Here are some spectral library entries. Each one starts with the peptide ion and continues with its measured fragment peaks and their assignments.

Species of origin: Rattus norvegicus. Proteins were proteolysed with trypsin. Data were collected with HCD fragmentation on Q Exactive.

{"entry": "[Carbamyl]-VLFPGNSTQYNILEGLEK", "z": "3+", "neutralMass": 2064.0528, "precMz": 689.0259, "peakList": {"143.081": [67, "b1"],"147.112": [10, "y1"],"155.081": [10, "PG internal"],"228.170": [7, "a2"],"233.165": 8,"256.165": [100, "b2"],"258.145": [16, "y2-H2O"],"269.124": [26, "PGN internal"],"276.155": [14, "y2"],"278.113": [8, "YN internal"],"300.155": [8, "LEG internal"],"338.145": 6,"356.156": [14, "PGNS internal"],"403.234": [7, "b3"],"421.182": 9,"439.191": 8,"446.261": [37, "y4"],"474.234": 6,"557.290": [7, "y5-H2O"],"567.253": 8,"568.245": 6,"575.303": [28, "y5"],"585.262": [14, "PGNSTQ internal"],"748.326": 6,"801.478": [16, "y7"],"823.403": [6, "y15-NH3²⁺"],"823.910": [8, "y15-NH3²⁺+i"],"831.918": [23, "y15²⁺"],"832.419": [26, "y15²⁺+i"],"845.343": 6,"862.366": 10,"915.512": [24, "y8"],"975.451": 7,"976.457": 7,"1007.513": 6,"1078.577": [28, "y9"],"1189.624": 7,"1206.631": [10, "y10"],"1307.679": [8, "y11"],"1394.726": [6, "y12"]}}
Est. probability: 0.85